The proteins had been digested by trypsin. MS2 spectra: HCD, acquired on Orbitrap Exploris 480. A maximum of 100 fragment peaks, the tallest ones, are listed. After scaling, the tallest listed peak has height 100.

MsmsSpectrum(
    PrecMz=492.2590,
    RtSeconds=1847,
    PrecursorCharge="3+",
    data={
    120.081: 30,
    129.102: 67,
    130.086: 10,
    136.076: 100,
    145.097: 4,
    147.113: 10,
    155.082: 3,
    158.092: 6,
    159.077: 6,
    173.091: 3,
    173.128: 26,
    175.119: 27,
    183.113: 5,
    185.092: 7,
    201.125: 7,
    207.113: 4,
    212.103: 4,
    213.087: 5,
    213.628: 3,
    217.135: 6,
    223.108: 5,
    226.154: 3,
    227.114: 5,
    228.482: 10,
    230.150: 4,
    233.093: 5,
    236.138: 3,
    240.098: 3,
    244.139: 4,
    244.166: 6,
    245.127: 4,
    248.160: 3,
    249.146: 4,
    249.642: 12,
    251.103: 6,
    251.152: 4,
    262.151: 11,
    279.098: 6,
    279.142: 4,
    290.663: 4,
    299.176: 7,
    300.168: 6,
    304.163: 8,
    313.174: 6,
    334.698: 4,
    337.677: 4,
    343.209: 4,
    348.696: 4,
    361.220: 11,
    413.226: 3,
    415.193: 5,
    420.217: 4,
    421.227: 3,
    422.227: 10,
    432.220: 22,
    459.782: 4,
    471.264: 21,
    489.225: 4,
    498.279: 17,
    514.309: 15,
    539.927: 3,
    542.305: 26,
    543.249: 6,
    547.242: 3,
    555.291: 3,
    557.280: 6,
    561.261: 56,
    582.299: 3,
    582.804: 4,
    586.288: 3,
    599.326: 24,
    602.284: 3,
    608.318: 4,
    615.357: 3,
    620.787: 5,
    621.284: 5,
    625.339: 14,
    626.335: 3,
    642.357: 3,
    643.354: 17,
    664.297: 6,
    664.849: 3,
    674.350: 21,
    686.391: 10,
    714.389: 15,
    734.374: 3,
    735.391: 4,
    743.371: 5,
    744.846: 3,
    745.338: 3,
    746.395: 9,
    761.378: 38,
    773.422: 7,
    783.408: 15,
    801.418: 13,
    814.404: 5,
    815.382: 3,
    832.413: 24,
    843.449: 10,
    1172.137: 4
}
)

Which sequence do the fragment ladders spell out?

Neutral precursor mass: 1473.755 Da, from m/z 492.2590 at charge 3+.

y ions: C-terminus first, starting mass water plus a proton (19.018):
y1 175.119: +156.101 = R
y2 304.163: +129.044 = E
y3 432.220: +128.057 = Q
y4 561.261: +129.041 = E
y5 674.350: +113.089 = L/I
y6 761.378: +87.028 = S
y7 832.413: +71.035 = A
From the final y ion to the full peptide (MH+): 642.35 = a gap of unknown composition

b series (read from the N-terminus; start 1.007, a proton):
b2 244.139: +243.132 = a gap that may be D + K, or R + S (this step gives no order)
b4 471.264: +227.125 = a gap that may be A + R, or L/I + N, or Q + V (this step gives no order)
b5 542.305: +71.041 = A
b6 643.354: +101.049 = T
b7 714.389: +71.035 = A
b8 801.418: +87.029 = S

What the steps support is {243.132}{227.125}ATASLEQER; they leave the rest open. Read L as L or I.

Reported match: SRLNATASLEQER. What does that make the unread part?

Gap 243.132 -> SR (243.133)
Gap 227.125 -> LN (227.127)
The whole peptide comes to 1473.754 Da, against 1473.755 measured.

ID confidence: 0.99
Marked peaks:
| m/z | ion |
|---|---|
| 175.119 | y1 |
| 304.163 | y2 |
| 432.220 | y3 |
| 561.261 | y4 |
| 674.350 | y5 |
| 337.677 | y5++ |
| 761.378 | y6 |
| 832.413 | y7 |
| 244.139 | b2 |
| 471.264 | b4 |
| 236.138 | b4++ |
| 542.305 | b5 |
| 643.354 | b6 |
| 714.389 | b7 |
| 801.418 | b8 |
| 158.092 | y1-NH3 |
| 415.193 | y3-NH3 |
| 543.249 | y4-H2O |
| 743.371 | y6-H2O |
| 814.404 | y7-H2O |
| 815.382 | y7-NH3 |
| 227.114 | b2-NH3 |
| 625.339 | b6-H2O |
| 626.335 | b6-NH3 |
| 313.174 | b6-H2O++ |
| 348.696 | b7-H2O++ |
| 783.408 | b8-H2O |
| 514.309 | a5 |
| 615.357 | a6 |
| 686.391 | a7 |
| 773.422 | a8 |